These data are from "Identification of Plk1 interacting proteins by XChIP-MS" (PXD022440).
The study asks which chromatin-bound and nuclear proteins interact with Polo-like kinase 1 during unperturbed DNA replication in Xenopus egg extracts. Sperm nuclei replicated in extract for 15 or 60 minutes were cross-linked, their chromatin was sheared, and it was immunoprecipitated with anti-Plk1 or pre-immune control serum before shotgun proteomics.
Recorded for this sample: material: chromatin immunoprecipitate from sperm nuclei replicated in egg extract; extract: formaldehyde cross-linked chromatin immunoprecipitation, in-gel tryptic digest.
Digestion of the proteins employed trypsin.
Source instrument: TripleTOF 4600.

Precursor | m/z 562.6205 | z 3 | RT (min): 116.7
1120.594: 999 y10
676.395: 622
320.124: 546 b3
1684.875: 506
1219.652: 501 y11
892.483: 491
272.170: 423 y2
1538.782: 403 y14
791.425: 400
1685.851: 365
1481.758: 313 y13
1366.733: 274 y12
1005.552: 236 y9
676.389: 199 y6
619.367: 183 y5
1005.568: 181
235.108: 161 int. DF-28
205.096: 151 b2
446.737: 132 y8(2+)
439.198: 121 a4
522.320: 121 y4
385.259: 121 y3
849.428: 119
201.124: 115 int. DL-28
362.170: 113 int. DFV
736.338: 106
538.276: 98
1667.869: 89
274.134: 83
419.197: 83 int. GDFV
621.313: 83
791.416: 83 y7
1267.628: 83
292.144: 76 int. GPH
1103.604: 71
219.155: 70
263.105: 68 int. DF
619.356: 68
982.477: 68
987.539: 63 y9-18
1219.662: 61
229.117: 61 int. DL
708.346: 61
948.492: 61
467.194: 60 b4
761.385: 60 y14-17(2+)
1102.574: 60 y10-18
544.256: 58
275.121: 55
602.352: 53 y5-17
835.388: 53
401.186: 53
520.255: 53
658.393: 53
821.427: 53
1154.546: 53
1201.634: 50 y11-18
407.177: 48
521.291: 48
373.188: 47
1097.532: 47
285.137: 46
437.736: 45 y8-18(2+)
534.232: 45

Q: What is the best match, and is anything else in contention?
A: FGDFVDLTDGPHIPR
Estimated probability: 0.99

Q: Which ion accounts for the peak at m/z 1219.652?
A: m/z 1219.652 = y11; the last 11 residues (VDLTDGPHIPR), charge 1+.

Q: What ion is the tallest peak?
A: The peak at m/z 1120.594 belongs to y10, i.e. the last 10 residues (DLTDGPHIPR), charge 1+.

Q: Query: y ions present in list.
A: y2, y3, y4, y5, y6, y7, y8, y9, y10, y11, y12, y13 and y14.